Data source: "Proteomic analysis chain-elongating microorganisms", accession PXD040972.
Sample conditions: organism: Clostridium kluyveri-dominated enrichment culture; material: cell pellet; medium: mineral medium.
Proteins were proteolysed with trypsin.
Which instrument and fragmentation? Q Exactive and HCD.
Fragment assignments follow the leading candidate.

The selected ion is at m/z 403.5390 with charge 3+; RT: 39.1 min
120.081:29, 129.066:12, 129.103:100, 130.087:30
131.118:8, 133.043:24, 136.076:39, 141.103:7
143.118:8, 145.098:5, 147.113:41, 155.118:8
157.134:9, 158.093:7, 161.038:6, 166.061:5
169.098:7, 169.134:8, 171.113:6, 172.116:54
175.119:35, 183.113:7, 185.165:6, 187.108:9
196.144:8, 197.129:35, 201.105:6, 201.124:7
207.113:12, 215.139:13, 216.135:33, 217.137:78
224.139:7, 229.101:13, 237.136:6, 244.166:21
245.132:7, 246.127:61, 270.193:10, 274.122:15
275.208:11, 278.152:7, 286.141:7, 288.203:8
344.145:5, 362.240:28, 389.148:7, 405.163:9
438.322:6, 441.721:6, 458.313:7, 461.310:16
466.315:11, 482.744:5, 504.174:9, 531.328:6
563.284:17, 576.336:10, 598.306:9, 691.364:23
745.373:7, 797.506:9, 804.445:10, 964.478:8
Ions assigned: y1 +K at 147.113, y2 +K at 275.208, y3 +S at 362.240, y4 +V at 461.310, y5 +D at 576.336, y6 +D at 691.364, y7 +L at 804.445, y8 +C(+57.02) at 964.478, y8(2+) at 482.744, b2 +MI at 245.132, b3 +C(+57.02) at 405.163, y1-H2O at 129.103, y1-NH3 at 130.087, a2 at 217.137, LDD internal at 344.145, C(+57.02)LD internal at 389.148, C(+57.02)LDD internal at 504.174, immonium C(cam) at 133.043
Likeliest peptide: MIC(+57.02)LDDVSKK
Chance of being right: 99%
Modifications: carbamidomethylation on C3 | Precursor mass error: +0.9 ppm | Explained intensity: 40% | Backbone bonds with an ion: 8 of 9 | Measured neutral mass: 1207.595 Da